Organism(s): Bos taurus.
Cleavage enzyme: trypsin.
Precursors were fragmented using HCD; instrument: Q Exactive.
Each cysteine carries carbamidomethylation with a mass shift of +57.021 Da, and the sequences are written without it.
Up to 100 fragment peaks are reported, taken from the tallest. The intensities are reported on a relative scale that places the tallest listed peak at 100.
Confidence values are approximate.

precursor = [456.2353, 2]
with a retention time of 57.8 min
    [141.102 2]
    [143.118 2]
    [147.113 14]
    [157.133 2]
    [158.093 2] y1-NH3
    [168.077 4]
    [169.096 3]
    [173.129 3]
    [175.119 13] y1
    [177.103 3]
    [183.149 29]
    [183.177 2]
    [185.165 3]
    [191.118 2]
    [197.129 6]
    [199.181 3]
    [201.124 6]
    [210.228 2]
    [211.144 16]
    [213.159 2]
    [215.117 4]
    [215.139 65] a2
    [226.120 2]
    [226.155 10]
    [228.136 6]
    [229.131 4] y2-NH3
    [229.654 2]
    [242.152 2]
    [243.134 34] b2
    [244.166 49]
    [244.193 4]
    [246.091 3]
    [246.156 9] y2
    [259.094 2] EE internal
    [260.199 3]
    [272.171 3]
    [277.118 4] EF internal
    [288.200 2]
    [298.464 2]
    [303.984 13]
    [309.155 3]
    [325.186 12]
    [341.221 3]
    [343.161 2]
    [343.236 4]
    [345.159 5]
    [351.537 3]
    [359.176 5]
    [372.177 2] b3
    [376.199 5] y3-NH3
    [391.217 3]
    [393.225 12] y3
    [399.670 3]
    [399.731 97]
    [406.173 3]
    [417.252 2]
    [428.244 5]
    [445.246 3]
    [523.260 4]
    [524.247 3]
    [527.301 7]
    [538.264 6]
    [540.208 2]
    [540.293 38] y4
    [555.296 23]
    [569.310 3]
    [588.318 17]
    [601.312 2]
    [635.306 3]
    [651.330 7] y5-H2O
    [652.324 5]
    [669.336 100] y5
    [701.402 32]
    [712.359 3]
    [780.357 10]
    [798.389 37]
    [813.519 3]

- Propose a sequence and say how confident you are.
  LEEFFAR 99%
Likely co-fragmented peptide: IPLNMVPK, 2+, precursor 456.27. Ions: y1 147.113, b2 211.144, y2 244.166, y3 343.236, b5 569.310, y5 588.318, y6 701.402